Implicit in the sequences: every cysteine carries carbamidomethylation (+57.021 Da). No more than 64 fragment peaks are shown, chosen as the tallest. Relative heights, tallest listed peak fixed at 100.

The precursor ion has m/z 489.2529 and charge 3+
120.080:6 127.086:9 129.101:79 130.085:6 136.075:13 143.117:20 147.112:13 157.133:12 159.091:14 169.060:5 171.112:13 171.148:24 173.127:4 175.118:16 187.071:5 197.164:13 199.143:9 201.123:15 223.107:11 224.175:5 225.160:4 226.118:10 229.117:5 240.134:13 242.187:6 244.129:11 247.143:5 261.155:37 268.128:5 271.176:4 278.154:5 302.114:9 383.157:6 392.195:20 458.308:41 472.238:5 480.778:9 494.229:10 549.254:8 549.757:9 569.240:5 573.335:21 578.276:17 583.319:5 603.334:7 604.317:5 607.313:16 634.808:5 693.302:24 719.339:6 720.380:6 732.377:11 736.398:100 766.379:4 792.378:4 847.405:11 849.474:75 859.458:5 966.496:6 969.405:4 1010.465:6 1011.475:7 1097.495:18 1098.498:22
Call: VVAVSYDEWNRK (0.98)
Molecular formula: C66H100N18O20
Calculated mass: 1464.7361 Da
Bonds covered: 7 of 11
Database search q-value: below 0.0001
Protein match: Glycogen debranching enzyme (Agl, F8VPN4)
Marked peaks: 147.112 (y1), 603.334 (y4), 732.377 (y5), 847.405 (y6), 1010.465 (y7), 1097.495 (y8), 549.254 (y8++), 199.143 (b2), 129.101 (y1-H2O), 130.085 (y1-NH3), 171.148 (a2), 242.187 (a3), 136.075 (immonium Y), 159.091 (immonium W), 549.757 (y8++ isotope), 1011.475 (y7 isotope), 1098.498 (y8 isotope)

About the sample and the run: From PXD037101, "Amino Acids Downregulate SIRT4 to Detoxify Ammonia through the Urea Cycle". Origin (species): Mus musculus. Recorded for this sample: material: liver; extract: carbamyl-lysine peptide immunoenrichment. Digest: trypsin. Measured on Orbitrap Fusion Lumos (HCD).